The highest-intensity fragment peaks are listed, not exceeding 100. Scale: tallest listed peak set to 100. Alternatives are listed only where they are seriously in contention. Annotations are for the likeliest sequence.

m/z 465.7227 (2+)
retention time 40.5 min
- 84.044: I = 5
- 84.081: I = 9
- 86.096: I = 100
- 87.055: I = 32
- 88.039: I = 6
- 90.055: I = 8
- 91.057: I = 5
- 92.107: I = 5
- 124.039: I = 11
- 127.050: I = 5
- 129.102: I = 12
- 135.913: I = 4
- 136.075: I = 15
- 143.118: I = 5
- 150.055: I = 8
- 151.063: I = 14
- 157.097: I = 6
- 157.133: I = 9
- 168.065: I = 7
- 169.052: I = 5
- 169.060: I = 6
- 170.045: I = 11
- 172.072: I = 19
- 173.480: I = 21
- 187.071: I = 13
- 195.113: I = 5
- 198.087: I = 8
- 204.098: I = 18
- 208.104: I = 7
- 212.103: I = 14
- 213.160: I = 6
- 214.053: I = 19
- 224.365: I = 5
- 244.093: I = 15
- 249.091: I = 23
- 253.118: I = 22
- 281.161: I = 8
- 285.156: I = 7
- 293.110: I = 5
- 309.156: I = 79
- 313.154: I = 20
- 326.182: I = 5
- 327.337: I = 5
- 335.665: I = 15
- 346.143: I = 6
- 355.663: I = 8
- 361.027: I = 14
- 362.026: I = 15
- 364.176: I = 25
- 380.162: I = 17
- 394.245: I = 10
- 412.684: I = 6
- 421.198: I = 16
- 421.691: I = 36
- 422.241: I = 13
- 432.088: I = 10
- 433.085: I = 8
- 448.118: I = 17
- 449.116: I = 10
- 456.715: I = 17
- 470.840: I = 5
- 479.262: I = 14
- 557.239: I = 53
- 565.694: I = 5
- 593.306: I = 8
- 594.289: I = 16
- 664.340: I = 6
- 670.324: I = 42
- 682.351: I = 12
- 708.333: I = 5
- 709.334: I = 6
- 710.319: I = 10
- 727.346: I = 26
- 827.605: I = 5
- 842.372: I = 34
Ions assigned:
  90.06 y1
  204.10 y2
  682.35 y7
  249.09 b2
  346.14 b3
  557.24 b5
  670.32 b6
  727.35 b7
  187.07 y2-NH3
  244.09 y3-NH3
  709.33 b7-H2O
  710.32 b7-NH3
  456.72 prec-H2O++
  285.16 internal-NLG
  309.16 internal-PPN
  422.24 internal-PPNL
  479.26 internal-PPNLG
  593.31 internal-PPNLGN
  86.10 immonium L/I
  87.06 immonium N
Assignment: TM[+15.9949]PPNLGNA
Confidence in the match: 99%
PTMs: oxidation on M2 | Formula: C38H63N11O14S | Calculated mass: 929.4277 Da | Matched intensity: 46% | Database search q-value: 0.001 | Taxon: Homo sapiens

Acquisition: The sample under study is from Homo sapiens. Experimental condition: run type: fraction series; strain: SK-N-MC expressing HLA-A*02:01; material: cells; health: Ewing sarcoma; treatment: interferon gamma; dose: 100 IU/mL; time: 24 h; extract: HLA class I peptides (bb7.2 immunoprecipitation); fraction: 2. Peptides analyzed as is, no protease digest. Spectra were recorded on Orbitrap Fusion using HCD fragmentation.